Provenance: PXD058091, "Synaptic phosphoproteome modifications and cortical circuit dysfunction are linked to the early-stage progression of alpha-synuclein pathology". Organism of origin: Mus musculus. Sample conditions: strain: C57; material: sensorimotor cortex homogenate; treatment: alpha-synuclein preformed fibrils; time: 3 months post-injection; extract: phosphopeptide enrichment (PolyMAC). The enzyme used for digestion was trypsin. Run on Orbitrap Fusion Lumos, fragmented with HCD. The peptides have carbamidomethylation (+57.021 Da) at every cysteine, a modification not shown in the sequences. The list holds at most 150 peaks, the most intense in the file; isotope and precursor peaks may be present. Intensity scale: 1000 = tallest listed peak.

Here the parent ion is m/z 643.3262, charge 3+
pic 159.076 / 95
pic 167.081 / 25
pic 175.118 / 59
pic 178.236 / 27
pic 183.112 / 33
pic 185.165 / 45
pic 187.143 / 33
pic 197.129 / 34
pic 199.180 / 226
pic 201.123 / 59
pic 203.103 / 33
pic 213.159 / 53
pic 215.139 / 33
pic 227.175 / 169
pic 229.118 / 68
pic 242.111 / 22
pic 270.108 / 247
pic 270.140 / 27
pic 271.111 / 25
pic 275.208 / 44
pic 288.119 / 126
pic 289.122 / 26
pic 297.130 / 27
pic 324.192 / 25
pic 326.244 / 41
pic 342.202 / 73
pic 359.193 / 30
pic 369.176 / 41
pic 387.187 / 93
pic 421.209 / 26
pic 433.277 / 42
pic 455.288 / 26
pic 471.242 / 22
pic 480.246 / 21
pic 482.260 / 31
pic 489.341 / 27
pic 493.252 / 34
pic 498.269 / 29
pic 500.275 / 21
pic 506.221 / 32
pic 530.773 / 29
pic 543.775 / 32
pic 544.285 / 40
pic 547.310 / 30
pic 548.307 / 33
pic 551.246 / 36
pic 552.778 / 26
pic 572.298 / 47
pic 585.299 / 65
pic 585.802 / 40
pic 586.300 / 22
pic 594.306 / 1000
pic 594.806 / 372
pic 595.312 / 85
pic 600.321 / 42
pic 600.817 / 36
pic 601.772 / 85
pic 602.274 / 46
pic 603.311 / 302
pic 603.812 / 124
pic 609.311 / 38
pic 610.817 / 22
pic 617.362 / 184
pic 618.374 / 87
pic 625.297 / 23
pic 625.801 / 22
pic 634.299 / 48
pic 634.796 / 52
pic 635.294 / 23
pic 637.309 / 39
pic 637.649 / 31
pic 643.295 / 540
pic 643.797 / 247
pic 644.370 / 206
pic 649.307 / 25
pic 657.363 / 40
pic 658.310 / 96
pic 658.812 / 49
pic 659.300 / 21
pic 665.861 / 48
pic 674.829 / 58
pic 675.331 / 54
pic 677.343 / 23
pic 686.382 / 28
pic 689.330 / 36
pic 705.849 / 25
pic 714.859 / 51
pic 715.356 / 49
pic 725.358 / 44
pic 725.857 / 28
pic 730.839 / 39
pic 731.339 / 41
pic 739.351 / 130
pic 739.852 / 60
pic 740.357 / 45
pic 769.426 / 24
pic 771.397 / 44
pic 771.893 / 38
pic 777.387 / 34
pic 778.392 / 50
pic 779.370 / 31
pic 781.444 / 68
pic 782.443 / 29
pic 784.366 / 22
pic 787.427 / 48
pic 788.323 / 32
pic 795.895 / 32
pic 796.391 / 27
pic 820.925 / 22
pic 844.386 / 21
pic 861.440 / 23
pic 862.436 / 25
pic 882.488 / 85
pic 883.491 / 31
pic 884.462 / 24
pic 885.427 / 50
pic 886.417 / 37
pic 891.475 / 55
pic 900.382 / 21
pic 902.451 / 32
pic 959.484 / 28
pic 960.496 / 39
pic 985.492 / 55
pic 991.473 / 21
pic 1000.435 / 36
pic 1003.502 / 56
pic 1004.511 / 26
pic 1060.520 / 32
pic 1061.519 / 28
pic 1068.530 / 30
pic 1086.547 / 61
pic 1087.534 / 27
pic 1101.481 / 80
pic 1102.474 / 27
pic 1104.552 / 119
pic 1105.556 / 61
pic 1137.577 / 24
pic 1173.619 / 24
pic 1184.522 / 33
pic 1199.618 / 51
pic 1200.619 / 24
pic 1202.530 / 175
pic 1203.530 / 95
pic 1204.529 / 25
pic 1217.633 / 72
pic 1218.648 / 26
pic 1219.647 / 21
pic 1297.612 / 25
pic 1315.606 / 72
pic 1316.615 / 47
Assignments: y2 +KK = 275.208, y4 +GT = 433.277, y6 +PS = 617.362, y7 +S[+79.9663] = 784.366, y9 +DT = 1000.435, y10 +T = 1101.481, y10 2+ = 551.246, y11 +T = 1202.530, y11 2+ = 601.772, y12 +I = 1315.606, y12 2+ = 658.310, y13 2+ +I = 714.859, y14 2+ +I = 771.397, y15 2+ +V = 820.925, b2 +GT = 159.076, b3 +E = 288.119, b4 +V = 387.187, b5 +I = 500.275, y7-H3PO4 = 686.382, y8-H3PO4 = 787.427, y9-H3PO4 = 902.451, y10-H3PO4 = 1003.502, y11-H3PO4 = 1104.552, y11-H2O = 1184.522, y11-H3PO4 2+ = 552.778, y12-H3PO4 = 1217.633, y12-H2O = 1297.612, y12-H2O 2+ = 649.307, y13-H3PO4 2+ = 665.861, y13-H2O 2+ = 705.849, b3-H2O = 270.108, b4-H2O = 369.176, b5-H2O = 482.260, a4 = 359.193, internal-PSG = 242.111, internal-EVI-H2O = 324.192, internal-VII = 326.244, internal-EVI = 342.202, internal-EVII = 455.288, b3-H2O iso1 = 271.111, b3 iso1 = 289.122, y11 2+ iso1 = 602.274, y12 2+ iso1 = 658.812, y13 2+ iso1 = 715.356, y14 2+ iso1 = 771.893, y10-H3PO4 iso1 = 1004.511, y11-H3PO4 iso1 = 1105.556, y11 iso1 = 1203.530, y11 iso2 = 1204.529, y12 iso1 = 1316.615
Peptide: GTEVIIITTDTS[+79.9663]PSGTKK (probable, 90%); or GTEVIIITTDT[+79.9663]SPSGTKK (unlikely, 5%)
The fragments leave the site open.
Modifications: phosphorylation on S12; Calculated mass: 1926.9551 Da; Matched intensity: 30%; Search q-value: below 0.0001; Protein match: Ankyrin repeat domain 34A (Ankrd34a, B2RW11); Position in protein: 138-155; Species: Mus musculus; Precursor neutral mass: 1926.957 Da